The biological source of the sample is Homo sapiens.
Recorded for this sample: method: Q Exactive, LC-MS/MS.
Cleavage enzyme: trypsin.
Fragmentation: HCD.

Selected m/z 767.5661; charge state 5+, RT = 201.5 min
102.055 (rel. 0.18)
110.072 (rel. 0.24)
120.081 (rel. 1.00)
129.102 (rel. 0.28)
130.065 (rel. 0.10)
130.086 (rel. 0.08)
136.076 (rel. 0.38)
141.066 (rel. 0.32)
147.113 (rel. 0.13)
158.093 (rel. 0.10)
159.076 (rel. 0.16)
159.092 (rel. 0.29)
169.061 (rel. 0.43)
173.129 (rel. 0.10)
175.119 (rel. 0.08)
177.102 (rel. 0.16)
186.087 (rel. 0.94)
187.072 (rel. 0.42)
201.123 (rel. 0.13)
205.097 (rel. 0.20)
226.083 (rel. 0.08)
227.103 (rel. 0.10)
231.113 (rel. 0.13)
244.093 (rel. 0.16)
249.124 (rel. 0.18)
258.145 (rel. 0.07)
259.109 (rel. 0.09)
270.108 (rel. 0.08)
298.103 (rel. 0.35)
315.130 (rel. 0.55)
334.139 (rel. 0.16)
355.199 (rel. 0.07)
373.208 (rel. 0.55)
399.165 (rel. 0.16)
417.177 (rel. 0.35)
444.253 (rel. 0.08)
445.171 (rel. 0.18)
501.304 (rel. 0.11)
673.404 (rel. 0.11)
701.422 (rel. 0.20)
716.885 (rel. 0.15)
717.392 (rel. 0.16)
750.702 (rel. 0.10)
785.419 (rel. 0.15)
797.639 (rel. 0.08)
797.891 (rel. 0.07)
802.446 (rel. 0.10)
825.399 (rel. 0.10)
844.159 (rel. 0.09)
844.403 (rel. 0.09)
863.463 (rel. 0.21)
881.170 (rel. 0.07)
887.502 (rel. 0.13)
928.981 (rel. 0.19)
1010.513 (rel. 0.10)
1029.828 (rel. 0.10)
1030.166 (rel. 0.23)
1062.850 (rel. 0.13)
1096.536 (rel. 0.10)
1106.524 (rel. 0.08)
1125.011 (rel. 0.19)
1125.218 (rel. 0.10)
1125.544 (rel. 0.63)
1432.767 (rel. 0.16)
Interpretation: ANEFGEVDLN[Deamidated]HASSLGGDYMGVHPMGLFWSLKPEK
Confidence in the match: 85%
Alternatives: ANEFGEVDLNHASSLGGDYMGVHPMGLFWSLKPEK selected as M+1 (prob. 5%)
Deamidation and a 13C precursor both add about 1 Da.
PTMs: deamidation on N10
Theoretical neutral mass: 3832.7865 Da
Precursor mass error: +2.0 ppm
From protein: Bile acid-CoA:amino acid N-acyltransferase (BAAT, Q14032)
Protein positions: 52-86
Protein's organism: Homo sapiens
Ion assignments (best match):
| m/z | ion |
|---|---|
| 102.055 | immonium E |
| 110.072 | immonium H |
| 120.081 | immonium F |
| 129.102 | y1-H2O |
| 130.086 | y1-NH3 |
| 136.076 | immonium Y |
| 141.066 | internal AS-H2O |
| 147.113 | y1 |
| 158.093 | a2 |
| 159.076 | internal AS |
| 159.092 | immonium W |
| 169.061 | b2-NH3 |
| 173.129 | internal SL-CO |
| 177.102 | internal FG-CO |
| 186.087 | b2 |
| 187.072 | internal GE |
| 201.123 | internal SL |
| 205.097 | internal FG |
| 226.083 | internal NE-H2O |
| 227.103 | internal PE |
| 244.093 | internal NE |
| 258.145 | y2-H2O |
| 298.103 | b3-NH3 |
| 315.130 | b3 |
| 334.139 | internal EFG |
| 355.199 | y3-H2O |
| 373.208 | y3 |
| 444.253 | y7(2+) |
| 445.171 | b4-NH3 |
| 501.304 | y4 |
| 701.422 | y6 |
| 716.885 | y12(2+) |
| 717.392 | y12(2+) iso1 |
| 785.419 | y13(2+) |
| 863.463 | y15(2+) |
| 887.502 | y7 |
| 928.981 | y16(2+) |
| 1010.513 | y17(2+) |
| 1029.828 | y28(3+) |
| 1030.166 | y28(3+) iso1 |
| 1062.850 | y29(3+) |
| 1096.536 | y19(2+) |
| 1432.767 | y12 |